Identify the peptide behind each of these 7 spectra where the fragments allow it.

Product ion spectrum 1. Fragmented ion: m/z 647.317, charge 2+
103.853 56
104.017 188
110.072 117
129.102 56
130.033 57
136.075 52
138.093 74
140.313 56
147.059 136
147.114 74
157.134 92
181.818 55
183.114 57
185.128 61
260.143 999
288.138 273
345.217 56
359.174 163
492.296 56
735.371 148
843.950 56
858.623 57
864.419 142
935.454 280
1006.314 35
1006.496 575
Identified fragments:
a1 147.059
IA-CO internal 157.134
IA internal 185.128
a2 260.143
b2 288.138
b3 359.174
y4 492.296
y7 735.371
y8 864.419
y9 935.454
y10 1006.496
Assignment: C[+71.0371]IAAEGGEFGIR, 90%
Protein: Uncharacterized oxidoreductase YuxG (yuxG, P40747) | Position in protein: 592-603 | Precursor neutral mass: 1292.619 Da

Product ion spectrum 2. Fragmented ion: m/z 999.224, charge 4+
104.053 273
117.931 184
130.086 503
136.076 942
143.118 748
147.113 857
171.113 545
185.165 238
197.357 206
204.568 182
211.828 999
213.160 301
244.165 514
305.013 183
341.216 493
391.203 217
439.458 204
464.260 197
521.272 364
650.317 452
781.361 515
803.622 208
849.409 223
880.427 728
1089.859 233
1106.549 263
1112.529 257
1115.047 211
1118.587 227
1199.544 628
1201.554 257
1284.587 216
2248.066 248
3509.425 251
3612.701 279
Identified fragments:
imm M 104.053
y1-NH3 130.086
imm Y 136.076
a2 143.118
y1 147.113
b2 171.113
LV-CO internal 185.165
LV internal 213.160
b4 341.216
y4 464.260
y5 521.272
y6 650.317
y7 781.361
b8 849.409
y8 880.427
y10 1112.529
y11 1199.544
Assignment: GILGYSEEPLVSGDYNGNKNSSTIDALSTMVMEGSMVK, 90%
Explained intensity: 62% | Protein: Glyceraldehyde-3-phosphate dehydrogenase 1 (gapA, P09124) | Position in protein: 271-308 | Precursor neutral mass: 3992.867 Da

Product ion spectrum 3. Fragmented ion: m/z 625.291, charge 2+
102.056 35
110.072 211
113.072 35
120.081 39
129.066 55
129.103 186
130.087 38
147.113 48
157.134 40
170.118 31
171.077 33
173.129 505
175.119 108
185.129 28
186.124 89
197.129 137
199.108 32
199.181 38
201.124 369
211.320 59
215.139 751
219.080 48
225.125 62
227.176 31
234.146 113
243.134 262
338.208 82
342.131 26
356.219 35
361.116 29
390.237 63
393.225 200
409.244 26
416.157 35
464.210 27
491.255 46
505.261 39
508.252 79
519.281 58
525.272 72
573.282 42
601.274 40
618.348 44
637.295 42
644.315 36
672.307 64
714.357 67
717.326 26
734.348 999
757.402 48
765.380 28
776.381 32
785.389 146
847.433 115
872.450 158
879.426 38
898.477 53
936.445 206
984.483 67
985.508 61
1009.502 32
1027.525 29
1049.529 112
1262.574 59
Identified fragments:
y1-H2O 129.103
y1-NH3 130.087
y1 147.113
y2-H2O 186.124
a2 219.080
b3 361.116
y5 491.255
y7-NH3 644.315
y8 776.381
y9-NH3 872.450
y10-H2O 985.508
Assignment: DMNIDGITADGK, 90%
Explained intensity: 11% | Protein: Aminopeptidase AmpS (ampS, P39762) | Position in protein: 387-398 | Precursor neutral mass: 1248.567 Da

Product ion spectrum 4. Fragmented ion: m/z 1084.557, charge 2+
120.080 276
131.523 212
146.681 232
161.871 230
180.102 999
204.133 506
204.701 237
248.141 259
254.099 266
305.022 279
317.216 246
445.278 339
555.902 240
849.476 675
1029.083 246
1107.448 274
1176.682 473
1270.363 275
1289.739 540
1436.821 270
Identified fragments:
imm F 120.080
y2 204.133
y3 317.216
y4 445.278
y8 849.476
y12 1289.739
y13 1436.821
Assignment: LM[+15.9949]NGNDAFLDVIGSFIQLGK, 90%
Explained intensity: 40% | Protein: Heptaprenyl diphosphate synthase component 1 (hepS, P31112) | Position in protein: 181-200 | Precursor neutral mass: 2167.099 Da

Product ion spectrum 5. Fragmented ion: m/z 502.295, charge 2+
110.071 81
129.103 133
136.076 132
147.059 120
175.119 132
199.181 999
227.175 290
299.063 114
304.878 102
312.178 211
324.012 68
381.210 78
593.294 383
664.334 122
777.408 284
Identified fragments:
y1-H2O 129.103
a2 199.181
b2 227.175
y3 381.210
y5 593.294
y6 664.334
y7 777.408
Assignment: IIIAPDSFK, 99%
Explained intensity: 70% | Protein: Glycerate kinase (glxK, P42100) | Position in protein: 3-11 | Precursor neutral mass: 1002.575 Da

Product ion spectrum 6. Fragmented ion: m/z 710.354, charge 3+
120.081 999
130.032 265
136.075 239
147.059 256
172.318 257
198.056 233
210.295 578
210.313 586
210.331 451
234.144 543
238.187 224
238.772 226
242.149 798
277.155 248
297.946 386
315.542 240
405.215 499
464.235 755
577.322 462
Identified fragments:
imm F 120.081
imm Y 136.075
y2 234.144
b2 242.149
YI internal 277.155
b3 405.215
y4 464.235
y5 577.322
Assignment: IQYILEDC[+71.0371]GADFILTESK, 90%
Protein: Surfactin synthase subunit 1 (srfAA, P27206) | Position in protein: 550-567 | Precursor neutral mass: 2128.040 Da

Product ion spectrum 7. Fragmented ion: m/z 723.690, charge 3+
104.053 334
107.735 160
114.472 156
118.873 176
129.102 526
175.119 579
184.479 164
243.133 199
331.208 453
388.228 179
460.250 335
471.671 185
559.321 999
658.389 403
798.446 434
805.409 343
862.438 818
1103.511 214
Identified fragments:
imm M 104.053
y1 175.119
LE internal 243.133
y3 331.208
y4 460.250
y5 559.321
y6 658.389
y8-CH4SO 798.446
b7 805.409
y8 862.438
Assignment: GYKLEDVLEEMGM[+15.9949]VVEGVR, 65%; GYKLEDVLEEM[+15.9949]GMVVEGVR, 25%
The site of the modification is ambiguous.
Protein: Glycerol-3-phosphate dehydrogenase [NAD(P)+] (gpsA, P46919) | Position in protein: 267-285 | Precursor neutral mass: 2168.048 Da

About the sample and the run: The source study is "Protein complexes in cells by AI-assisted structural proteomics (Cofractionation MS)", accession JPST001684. The biological material was derived from Bacillus subtilis subsp. subtilis str. 168. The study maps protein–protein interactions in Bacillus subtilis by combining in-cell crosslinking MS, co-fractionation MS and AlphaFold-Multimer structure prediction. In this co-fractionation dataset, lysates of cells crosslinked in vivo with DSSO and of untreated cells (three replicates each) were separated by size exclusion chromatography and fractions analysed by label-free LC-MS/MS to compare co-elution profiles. Digestion enzyme: trypsin. MS/MS acquired on Q Exactive.